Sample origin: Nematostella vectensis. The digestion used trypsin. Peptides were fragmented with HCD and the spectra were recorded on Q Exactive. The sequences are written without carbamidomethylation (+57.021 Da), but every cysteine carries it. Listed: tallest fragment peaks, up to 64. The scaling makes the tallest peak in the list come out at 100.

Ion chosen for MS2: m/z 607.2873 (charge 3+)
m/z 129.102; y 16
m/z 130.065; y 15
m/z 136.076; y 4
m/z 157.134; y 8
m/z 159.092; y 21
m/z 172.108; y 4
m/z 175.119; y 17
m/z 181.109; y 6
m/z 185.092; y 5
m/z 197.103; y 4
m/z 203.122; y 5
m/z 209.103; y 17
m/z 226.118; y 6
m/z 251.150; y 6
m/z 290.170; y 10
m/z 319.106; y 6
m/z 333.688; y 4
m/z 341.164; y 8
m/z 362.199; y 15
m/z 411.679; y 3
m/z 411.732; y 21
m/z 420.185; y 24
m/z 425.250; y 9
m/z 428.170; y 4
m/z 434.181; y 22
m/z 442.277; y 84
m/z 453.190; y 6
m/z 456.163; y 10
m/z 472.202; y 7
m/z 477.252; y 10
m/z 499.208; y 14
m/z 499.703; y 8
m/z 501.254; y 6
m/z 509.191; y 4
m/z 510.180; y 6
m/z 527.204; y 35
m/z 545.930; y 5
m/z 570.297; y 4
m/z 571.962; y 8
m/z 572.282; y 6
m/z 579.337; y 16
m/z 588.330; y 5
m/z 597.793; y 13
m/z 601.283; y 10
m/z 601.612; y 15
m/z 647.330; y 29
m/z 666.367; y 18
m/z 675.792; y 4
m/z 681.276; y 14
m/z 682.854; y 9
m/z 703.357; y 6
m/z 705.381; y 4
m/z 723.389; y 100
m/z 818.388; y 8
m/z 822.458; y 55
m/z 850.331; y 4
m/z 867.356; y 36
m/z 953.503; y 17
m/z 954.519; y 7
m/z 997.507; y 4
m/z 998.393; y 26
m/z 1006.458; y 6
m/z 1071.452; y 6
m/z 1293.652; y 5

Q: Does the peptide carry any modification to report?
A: The answer is no.

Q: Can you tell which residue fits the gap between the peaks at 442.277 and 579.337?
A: Taking the difference yields 137.060, in agreement with histidine (H), residue mass 137.059.

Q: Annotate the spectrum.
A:
- 175.12: y1 +R
- 442.28: y4 +PGL
- 579.34: y5 +H
- 290.17: y5 2+
- 666.37: y6 +S
- 333.69: y6 2+
- 723.39: y7 +G
- 362.20: y7 2+
- 822.46: y8 +V
- 411.73: y8 2+
- 953.50: y9 +M
- 477.25: y9 2+
- 570.30: y10 2+ +W
- 1293.65: y12 +PG
- 647.33: y12 2+
- 682.85: y13 2+ +A
- 501.25: y14 3+ +H
- 319.11: b3 +CGT
- 456.16: b4 +H
- 527.20: b5 +A
- 681.28: b7 +PG
- 867.36: b8 +W
- 434.18: b8 2+
- 998.39: b9 +M
- 499.70: b9 2+
- 425.25: y4-NH3
- 705.38: y7-H2O
- 509.19: b5-H2O
- 428.17: a4
- 499.21: a5
- 601.28: precursor-H2O 3+
- 601.61: precursor-NH3 3+
- 181.11: internal HA-CO
- 209.10: internal HA
- 226.12: internal APG
- 472.20: internal PGWM
- 159.09: imm. W

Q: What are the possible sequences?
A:
1) CGTHAPGWMVGSHPGLR: very high, 99%